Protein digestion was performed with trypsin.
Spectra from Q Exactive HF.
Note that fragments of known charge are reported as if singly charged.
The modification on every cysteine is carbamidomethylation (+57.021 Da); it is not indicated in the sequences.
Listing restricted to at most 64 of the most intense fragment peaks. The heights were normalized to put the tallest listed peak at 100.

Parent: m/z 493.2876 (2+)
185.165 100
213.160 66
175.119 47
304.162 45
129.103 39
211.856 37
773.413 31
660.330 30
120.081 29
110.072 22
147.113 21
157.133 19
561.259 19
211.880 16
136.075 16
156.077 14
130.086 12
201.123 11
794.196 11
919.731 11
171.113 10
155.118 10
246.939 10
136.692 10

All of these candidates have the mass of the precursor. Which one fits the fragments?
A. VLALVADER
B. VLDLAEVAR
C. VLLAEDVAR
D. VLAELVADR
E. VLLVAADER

E (VLLVAADER).

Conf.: very strong
Identified fragments: {"171.11": "VA internal", "175.12": "y1", "185.17": "a2", "213.16": "b2", "304.16": "y2", "561.26": "y5", "660.33": "y6", "773.41": "y7"}